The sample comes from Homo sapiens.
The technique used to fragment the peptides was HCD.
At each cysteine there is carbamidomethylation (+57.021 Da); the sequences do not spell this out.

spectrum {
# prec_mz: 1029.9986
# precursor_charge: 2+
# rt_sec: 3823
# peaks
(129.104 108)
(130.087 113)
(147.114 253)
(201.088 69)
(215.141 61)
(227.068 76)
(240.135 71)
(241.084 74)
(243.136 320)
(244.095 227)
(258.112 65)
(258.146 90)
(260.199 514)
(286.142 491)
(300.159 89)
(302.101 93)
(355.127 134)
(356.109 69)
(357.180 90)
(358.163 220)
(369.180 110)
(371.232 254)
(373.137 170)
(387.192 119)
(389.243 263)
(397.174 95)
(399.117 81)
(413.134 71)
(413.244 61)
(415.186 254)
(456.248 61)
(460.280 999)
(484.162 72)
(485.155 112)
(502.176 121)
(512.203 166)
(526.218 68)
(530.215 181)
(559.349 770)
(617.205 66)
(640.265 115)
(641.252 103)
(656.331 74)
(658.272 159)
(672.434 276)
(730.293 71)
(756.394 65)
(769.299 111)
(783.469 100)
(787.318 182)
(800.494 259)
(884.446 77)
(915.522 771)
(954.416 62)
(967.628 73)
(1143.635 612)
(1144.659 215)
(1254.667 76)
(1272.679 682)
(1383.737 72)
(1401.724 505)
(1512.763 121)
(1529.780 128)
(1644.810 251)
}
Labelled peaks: y1 at 147.114, y2 at 260.199, y3 at 389.243, y4 at 460.280, y5 at 559.349, y6 at 672.434, y7 at 800.494, y8 at 915.522, y10 at 1143.635, y11 at 1272.679, y12 at 1401.724, y13 at 1529.780, y14 at 1644.810, b3 at 286.142, b4 at 415.186, b5 at 530.215, b6 at 658.272, b7 at 787.318, y1-H2O at 129.104, y1-NH3 at 130.087, y3-H2O at 371.232, y7-NH3 at 783.469, y11-H2O at 1254.667, y13-NH3 at 1512.763, y13-H2O++ at 756.394, b4-H2O at 397.174, b5-H2O at 512.203, b6-H2O at 640.265, b6-NH3 at 641.252, b7-H2O at 769.299, a3 at 258.146, a4 at 387.192, internal-AE at 201.088, internal-LE-CO at 215.141, internal-LE at 243.136, internal-DQ at 244.095, internal-QE at 258.112, internal-VAE at 300.159, internal-EDQ-H2O at 355.127, internal-IDQ at 357.180, internal-DLE at 358.163, internal-EDQ at 373.137, internal-IVAE at 413.244, internal-DQIV at 456.248
Candidate peptides:
1) GDLEDQEEDIDQIVAEIK [99%]
Modifications: none; Elemental formula: C86H139N21O37; Theoretical neutral mass: 2057.9641 Da; Error: +9.0 ppm; Matched intensity: 86%; Backbone bonds with an ion: 14 of 17; Protein's organism: Homo sapiens; Observed mass: 2057.983 Da; Order taken from the database: G1-L3, D9-I10